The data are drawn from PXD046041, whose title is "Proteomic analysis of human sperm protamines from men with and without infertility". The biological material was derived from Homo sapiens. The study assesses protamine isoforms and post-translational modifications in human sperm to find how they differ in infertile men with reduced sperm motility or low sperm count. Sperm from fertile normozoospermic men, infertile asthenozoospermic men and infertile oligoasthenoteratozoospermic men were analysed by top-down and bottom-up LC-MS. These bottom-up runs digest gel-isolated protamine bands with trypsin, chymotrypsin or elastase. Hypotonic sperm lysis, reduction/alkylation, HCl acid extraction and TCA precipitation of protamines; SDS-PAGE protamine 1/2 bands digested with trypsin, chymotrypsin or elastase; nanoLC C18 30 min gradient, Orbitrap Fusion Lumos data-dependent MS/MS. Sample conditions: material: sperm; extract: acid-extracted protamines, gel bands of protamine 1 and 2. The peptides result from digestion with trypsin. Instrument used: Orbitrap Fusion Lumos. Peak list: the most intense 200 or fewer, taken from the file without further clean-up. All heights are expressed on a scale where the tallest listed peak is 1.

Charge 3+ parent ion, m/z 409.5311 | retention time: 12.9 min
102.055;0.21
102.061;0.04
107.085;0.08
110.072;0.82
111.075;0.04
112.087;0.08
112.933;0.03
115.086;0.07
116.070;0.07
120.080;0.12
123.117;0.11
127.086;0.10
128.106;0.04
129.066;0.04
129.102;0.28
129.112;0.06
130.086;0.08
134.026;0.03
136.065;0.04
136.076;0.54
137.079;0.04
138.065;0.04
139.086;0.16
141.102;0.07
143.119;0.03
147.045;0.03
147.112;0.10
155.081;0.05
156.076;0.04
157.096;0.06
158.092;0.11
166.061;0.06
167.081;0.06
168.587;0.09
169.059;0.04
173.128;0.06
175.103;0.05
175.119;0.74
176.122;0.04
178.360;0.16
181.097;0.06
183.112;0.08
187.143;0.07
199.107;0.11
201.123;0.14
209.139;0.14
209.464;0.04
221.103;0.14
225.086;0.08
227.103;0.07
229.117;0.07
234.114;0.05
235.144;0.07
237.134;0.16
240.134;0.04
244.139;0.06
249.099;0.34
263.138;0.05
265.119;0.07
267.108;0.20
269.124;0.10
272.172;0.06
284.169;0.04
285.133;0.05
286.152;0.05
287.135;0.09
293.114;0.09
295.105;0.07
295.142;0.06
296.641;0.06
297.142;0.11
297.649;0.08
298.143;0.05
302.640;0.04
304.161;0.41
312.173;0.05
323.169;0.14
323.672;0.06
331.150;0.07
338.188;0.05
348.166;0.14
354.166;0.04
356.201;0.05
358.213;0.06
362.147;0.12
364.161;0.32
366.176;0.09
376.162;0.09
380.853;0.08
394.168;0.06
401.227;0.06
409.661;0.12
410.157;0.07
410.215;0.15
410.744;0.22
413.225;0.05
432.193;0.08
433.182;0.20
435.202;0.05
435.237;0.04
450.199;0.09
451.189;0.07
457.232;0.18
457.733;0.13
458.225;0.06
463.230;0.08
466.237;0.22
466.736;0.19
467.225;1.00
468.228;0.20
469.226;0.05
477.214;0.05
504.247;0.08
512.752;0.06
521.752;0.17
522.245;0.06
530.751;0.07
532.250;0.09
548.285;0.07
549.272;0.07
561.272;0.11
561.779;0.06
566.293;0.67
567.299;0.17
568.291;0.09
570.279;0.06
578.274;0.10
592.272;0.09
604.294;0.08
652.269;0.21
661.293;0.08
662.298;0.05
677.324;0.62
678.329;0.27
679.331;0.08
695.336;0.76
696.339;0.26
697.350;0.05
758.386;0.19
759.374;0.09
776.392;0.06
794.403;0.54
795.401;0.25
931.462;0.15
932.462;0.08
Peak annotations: 102.055 imm. E | 112.087 imm. R-NH3 | 136.076 imm. Y | 137.079 imm. Y M+1 | 158.092 y1-NH3 | 175.119 y1 | 176.122 y1 M+1 | 338.188 y2 | 348.166 y5++ | 433.182 b4 | 457.232 int. VEDL | 463.230 y7++ | 504.247 a5 | 532.250 b5 | 548.285 y4-H2O | 549.272 y4-NH3 | 566.293 y4 | 567.299 y4 M+1 | 661.293 b6 | 662.298 b6 M+1 | 677.324 y5-H2O | 678.329 y5-H2O M+1 | 679.331 y5-H2O M+2 | 695.336 y5 | 696.339 y5 M+1 | 776.392 y6-H2O | 794.403 y6 | 795.401 y6 M+1
Putative peptide: VSDMVEDLYR, favoured